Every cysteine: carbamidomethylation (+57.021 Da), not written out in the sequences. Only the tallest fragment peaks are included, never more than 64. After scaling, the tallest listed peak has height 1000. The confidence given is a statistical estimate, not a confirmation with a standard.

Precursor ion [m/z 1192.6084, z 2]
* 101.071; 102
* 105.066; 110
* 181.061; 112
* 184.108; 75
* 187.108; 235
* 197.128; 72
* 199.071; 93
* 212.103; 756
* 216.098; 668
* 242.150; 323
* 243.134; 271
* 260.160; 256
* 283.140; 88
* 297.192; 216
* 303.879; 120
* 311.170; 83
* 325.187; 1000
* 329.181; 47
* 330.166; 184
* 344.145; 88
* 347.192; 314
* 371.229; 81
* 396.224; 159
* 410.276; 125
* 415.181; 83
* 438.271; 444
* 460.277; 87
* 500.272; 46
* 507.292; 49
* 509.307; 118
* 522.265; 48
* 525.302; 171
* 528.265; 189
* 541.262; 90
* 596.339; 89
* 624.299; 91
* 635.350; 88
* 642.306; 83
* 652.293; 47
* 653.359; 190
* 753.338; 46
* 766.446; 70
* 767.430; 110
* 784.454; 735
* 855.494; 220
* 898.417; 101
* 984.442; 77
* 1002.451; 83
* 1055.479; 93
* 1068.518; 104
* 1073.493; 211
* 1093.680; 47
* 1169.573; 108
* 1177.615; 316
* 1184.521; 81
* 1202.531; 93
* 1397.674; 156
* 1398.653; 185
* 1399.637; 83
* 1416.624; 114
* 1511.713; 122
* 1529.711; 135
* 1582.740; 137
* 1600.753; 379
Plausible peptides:
#1 ALN[Deamidated]VEPDGTGLTCSLAPNIISQL	0.85
#2 something else	0.15
PTMs: deamidation on N3; Intensity explained: 62%; Bond coverage: 10 of 22; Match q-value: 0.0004
Peak annotations:
| m/z | ion |
|---|---|
| 260.160 | y(2) |
| 347.192 | y(3) |
| 460.277 | y(4) |
| 784.454 | y(7) |
| 855.494 | y(8) |
| 528.265 | b(5) |
| 898.417 | b(9) |
| 1068.518 | b(11) |
| 1169.573 | b(12) |
| 1416.624 | b(14) |
| 1529.711 | b(15) |
| 1600.753 | b(16) |
| 242.150 | y(2)-H2O |
| 243.134 | y(2)-NH3 |
| 329.181 | y(3)-H2O |
| 330.166 | y(3)-NH3 |
| 766.446 | y(7)-H2O |
| 767.430 | y(7)-NH3 |
| 1511.713 | b(15)-H2O |
| 1582.740 | b(16)-H2O |
| 500.272 | a(5) |
| 216.098 | int. GTG |
| 283.140 | int. APN |
| 325.187 | int. PNI |
| 344.145 | int. N[Deamidated]VE |
| 396.224 | int. LAPN |
| 438.271 | int. PNII |
| 525.302 | int. PNIIS |
| 541.262 | int. PDGTGL |
| 653.359 | int. PNIISQ |
| 101.071 | imm Q |

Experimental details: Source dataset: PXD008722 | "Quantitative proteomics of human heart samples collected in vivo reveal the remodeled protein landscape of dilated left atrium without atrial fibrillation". The sample material stems from Homo sapiens. Experimental condition: material: right atrium biopsy; clinical group: mitral valve regurgitation; fraction: 8. Proteolysis: trypsin. Instrument used: Q Exactive. Fragmentation used: HCD.